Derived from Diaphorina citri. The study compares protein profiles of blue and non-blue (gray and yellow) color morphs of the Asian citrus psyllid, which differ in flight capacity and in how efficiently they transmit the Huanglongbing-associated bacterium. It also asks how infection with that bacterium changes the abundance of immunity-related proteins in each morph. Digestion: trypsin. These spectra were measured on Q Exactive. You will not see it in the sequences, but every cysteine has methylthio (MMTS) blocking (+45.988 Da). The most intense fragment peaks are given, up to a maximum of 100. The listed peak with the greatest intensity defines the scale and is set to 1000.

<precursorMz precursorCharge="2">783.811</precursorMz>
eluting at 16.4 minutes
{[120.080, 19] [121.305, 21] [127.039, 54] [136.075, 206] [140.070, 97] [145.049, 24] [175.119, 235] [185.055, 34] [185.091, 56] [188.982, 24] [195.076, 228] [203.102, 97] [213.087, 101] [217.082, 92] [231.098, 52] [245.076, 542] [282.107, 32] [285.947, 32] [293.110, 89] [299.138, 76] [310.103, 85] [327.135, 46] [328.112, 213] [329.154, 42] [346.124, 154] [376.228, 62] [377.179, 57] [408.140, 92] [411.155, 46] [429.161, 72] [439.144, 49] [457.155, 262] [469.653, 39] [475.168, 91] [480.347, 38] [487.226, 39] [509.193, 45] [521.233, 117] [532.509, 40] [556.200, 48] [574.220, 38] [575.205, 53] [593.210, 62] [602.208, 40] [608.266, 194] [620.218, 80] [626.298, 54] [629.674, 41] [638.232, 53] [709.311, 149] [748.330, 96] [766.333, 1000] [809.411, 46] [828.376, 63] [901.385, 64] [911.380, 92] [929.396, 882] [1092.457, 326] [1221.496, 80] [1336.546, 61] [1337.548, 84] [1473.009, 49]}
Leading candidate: ETDEYYGTSGSSDR
Est. probability: 99%
Other possibilities: none close
Mods: none
Molecular formula: C63H91N17O30
Theoretical neutral mass: 1565.6118 Da
Matched intensity: 75%
Cleavages seen: 10 of 13
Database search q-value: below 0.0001
Order not shown by the fragments: E1-T2, G10-S11, S12-D13
Assigned peaks:
136.075 → immonium Y
175.119 → y1+
203.102 → a2+
213.087 → b2-H2O+
217.082 → internal TD
231.098 → b2+
245.076 → internal DE
299.138 → internal YY-CO
327.135 → internal YY
328.112 → b3-H2O+
346.124 → b3+
377.179 → y3+
408.140 → internal DEY
457.155 → b4-H2O+
475.168 → b4+
521.233 → y5+
608.266 → y6+
620.218 → b5-H2O+
638.232 → b5+
709.311 → y7+
748.330 → y8-H2O+
766.333 → y8+
911.380 → y9-H2O+
929.396 → y9+
1092.457 → y10+
1221.496 → y11+
1336.546 → y12+
1337.548 → y12+ M+1